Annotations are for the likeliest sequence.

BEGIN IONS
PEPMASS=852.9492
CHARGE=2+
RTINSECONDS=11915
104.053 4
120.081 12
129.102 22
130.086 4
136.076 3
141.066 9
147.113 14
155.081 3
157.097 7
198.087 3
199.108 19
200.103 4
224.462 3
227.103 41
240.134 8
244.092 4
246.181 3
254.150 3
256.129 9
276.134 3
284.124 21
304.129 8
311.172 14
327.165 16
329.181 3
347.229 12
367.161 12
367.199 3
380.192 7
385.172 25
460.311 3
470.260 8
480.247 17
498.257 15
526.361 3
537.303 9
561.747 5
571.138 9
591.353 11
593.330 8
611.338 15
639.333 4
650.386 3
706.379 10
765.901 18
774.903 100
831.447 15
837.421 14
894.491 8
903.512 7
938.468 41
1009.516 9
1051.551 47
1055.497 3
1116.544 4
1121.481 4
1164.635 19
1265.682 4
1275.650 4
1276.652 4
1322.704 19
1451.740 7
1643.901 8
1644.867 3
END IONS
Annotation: y1 +K = 147.113 | y2 +V = 246.181 | y3 +T = 347.229 | y4 +L = 460.311 | y5 +M = 591.353 | y6 +D = 706.379 | y7 +M = 837.421 | y8 +T = 938.468 | y9 +L = 1051.551 | y10 +I = 1164.635 | y11 +T = 1265.682 | y12 +G = 1322.704 | y13 +E = 1451.740 | y14²⁺ +P = 774.903 | b1 +(+43.01)-I = 157.097 | b2 +P = 254.150 | y1-NH3 = 130.086 | y14-H2O²⁺ = 765.901 | a1 = 129.102 | PE-CO internal = 199.108 | PE internal = 227.103 | PEG internal = 284.124 | PEGT internal = 385.172 | PEGTI internal = 498.257 | PEGTIL internal = 611.338 | imm(M) = 104.053
First choice: (+43.01)-IPEGTILTMDMLTVK (99%)
Molecular formula: C74H129N17O24S2
Calculated mass: 1703.8838 Da
Precursor mass error: +0.0 ppm
Intensity explained: 66%
Measured neutral mass: 1703.884 Da
Order not shown by the fragments: none

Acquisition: Sample from Homo sapiens. Sample details: material: cells; strain: 143B.TK- and its rho0 derivative (mixed); method: SILAC labelling, Q Exactive; silac mix: rho0 cells versus parental 143B.TK- cells. The digestion used trypsin. Fragmentation was done with HCD.